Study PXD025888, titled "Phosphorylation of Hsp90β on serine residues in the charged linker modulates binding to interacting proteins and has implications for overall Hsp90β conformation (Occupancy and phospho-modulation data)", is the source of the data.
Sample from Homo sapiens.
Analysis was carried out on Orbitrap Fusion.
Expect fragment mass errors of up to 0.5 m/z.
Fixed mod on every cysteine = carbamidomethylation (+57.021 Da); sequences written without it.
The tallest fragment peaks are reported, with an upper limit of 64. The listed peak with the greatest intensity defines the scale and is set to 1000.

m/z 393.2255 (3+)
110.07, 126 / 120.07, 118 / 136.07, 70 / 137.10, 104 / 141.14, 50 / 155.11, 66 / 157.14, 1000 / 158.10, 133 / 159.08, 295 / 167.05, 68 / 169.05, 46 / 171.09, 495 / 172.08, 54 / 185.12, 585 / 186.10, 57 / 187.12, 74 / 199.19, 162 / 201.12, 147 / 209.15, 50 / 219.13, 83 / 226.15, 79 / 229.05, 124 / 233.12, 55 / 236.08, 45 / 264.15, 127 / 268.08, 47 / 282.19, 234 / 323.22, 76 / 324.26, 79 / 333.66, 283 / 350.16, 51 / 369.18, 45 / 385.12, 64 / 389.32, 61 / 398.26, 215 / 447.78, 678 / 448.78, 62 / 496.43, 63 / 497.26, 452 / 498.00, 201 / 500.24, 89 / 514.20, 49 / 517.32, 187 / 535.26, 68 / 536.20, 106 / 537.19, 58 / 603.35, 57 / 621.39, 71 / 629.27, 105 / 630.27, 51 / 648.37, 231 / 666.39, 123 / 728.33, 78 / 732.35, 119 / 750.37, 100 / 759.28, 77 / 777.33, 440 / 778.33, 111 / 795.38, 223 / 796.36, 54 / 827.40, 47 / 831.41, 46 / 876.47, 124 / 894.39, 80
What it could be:
1. ALVVEMSR(+10.01)PR(+10.01): confident, 99%
Modifications: a heavy SILAC label on R8 and a heavy SILAC label on R10; Elemental formula: C37[13C]12H88N8[15N]8O14S; Theoretical neutral mass: 1176.6552 Da; Precursor error: -0.4 ppm; Share of listed intensity explained: 49%; Protein: RNA-binding protein 14 (RBM14, Q96PK6); Taxon: Homo sapiens; Measured neutral mass: 1176.655 Da
Fragment matches:
110.07, 126 n/a / 120.07, 118 n/a / 136.07, 70 n/a / 137.10, 104 n/a / 141.14, 50 n/a / 155.11, 66 n/a / 157.14, 1000 a2 / 158.10, 133 n/a / 159.08, 295 n/a / 167.05, 68 n/a / 169.05, 46 n/a / 171.09, 495 n/a / 172.08, 54 n/a / 185.12, 585 y1 or b2 / 186.10, 57 n/a / 187.12, 74 n/a / 199.19, 162 n/a / 201.12, 147 n/a / 209.15, 50 n/a / 219.13, 83 n/a / 226.15, 79 n/a / 229.05, 124 n/a / 233.12, 55 n/a / 236.08, 45 n/a / 264.15, 127 y2-H2O / 268.08, 47 n/a / 282.19, 234 y2 / 323.22, 76 n/a / 324.26, 79 n/a / 333.66, 283 y5^2 / 350.16, 51 n/a / 369.18, 45 n/a / 385.12, 64 n/a / 389.32, 61 n/a / 398.26, 215 y6^2 / 447.78, 678 y7^2 / 448.78, 62 n/a / 496.43, 63 n/a / 497.26, 452 y8^2 or b9^2 / 498.00, 201 n/a / 500.24, 89 n/a / 514.20, 49 n/a / 517.32, 187 y4-H2O / 535.26, 68 y4 / 536.20, 106 n/a / 537.19, 58 n/a / 603.35, 57 n/a / 621.39, 71 n/a / 629.27, 105 n/a / 630.27, 51 n/a / 648.37, 231 y5-H2O / 666.39, 123 y5 / 728.33, 78 n/a / 732.35, 119 n/a / 750.37, 100 n/a / 759.28, 77 n/a / 777.33, 440 n/a / 778.33, 111 n/a / 795.38, 223 y6 / 796.36, 54 y6 iso1 / 827.40, 47 n/a / 831.41, 46 n/a / 876.47, 124 y7-H2O / 894.39, 80 y7